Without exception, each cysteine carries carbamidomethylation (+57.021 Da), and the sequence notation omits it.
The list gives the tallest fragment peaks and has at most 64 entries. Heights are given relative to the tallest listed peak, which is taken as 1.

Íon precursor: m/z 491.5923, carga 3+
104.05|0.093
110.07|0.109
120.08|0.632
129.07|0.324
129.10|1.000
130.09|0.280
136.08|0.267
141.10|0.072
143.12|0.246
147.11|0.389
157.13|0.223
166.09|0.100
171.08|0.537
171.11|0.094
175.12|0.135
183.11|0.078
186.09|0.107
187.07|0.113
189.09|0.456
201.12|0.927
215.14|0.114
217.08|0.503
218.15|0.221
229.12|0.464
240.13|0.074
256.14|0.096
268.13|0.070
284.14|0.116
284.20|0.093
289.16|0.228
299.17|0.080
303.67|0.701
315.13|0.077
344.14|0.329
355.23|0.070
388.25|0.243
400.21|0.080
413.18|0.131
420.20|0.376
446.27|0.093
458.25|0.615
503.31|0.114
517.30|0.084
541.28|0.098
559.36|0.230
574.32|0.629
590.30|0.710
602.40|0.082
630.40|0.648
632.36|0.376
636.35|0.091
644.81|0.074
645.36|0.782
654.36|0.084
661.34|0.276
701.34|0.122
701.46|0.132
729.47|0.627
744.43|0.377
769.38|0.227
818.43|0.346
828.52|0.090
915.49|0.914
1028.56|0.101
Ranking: {"TDIDLPWEKLDK": "99%"}
Formula: C67H105N15O22 | Calculated monoisotopic mass: 1471.7559 Da | Mass error: -0.5 ppm | Explained intensity: 33% | Species: Streptococcus mutans | Measured neutral mass: 1471.755 Da | Order not shown by the fragments: T1-D2, I3-D4, K9-D11
Matched peaks:
104.05|0.093 = ?
110.07|0.109 = ?
120.08|0.632 = ?
129.07|0.324 = ?
129.10|1.000 = y1-H2O
130.09|0.280 = y1-NH3
136.08|0.267 = ?
141.10|0.072 = ?
143.12|0.246 = ?
147.11|0.389 = y1
157.13|0.223 = ?
166.09|0.100 = ?
171.08|0.537 = ?
171.11|0.094 = ?
175.12|0.135 = ?
183.11|0.078 = ?
186.09|0.107 = ?
187.07|0.113 = ?
189.09|0.456 = a2
201.12|0.927 = ?
215.14|0.114 = ?
217.08|0.503 = b2
218.15|0.221 = ?
229.12|0.464 = ?
240.13|0.074 = ?
256.14|0.096 = ?
268.13|0.070 = ?
284.14|0.116 = ?
284.20|0.093 = ?
289.16|0.228 = ?
299.17|0.080 = ?
303.67|0.701 = ?
315.13|0.077 = ?
344.14|0.329 = int. DID
355.23|0.070 = ?
388.25|0.243 = ?
400.21|0.080 = ?
413.18|0.131 = int. PWE
420.20|0.376 = ?
446.27|0.093 = ?
458.25|0.615 = y7++
503.31|0.114 = y4
517.30|0.084 = ?
541.28|0.098 = int. PWEK
559.36|0.230 = ?
574.32|0.629 = ?
590.30|0.710 = ?
602.40|0.082 = ?
630.40|0.648 = ?
632.36|0.376 = y5
636.35|0.091 = ?
644.81|0.074 = ?
645.36|0.782 = ?
654.36|0.084 = int. PWEKL
661.34|0.276 = ?
701.34|0.122 = ?
701.46|0.132 = ?
729.47|0.627 = ?
744.43|0.377 = ?
769.38|0.227 = int. PWEKLD
818.43|0.346 = y6
828.52|0.090 = ?
915.49|0.914 = y7
1028.56|0.101 = y8
Probably co-isolated: KFGIIAVVAGEGLAK (3+), giving 218.15 = y2 | 388.25 = y4 | 446.27 = b4 | 559.36 = b5 | 574.32 = y6 | 630.40 = b6 | 645.36 = y7 | 729.47 = b7

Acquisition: The sample analysed here came from Streptococcus mutans serotype C. Bligh and Dyer protein extraction, trypsin/Lys-C digestion, nanoLC on C18 with a 260 min gradient, Q Exactive HF Orbitrap, label-free, data-dependent acquisition. The sample: material: cytoplasmic membrane; medium: Terleckyj defined medium; genotype: wild type. The sample was digested using trypsin. Instrument for these spectra: Q Exactive HF.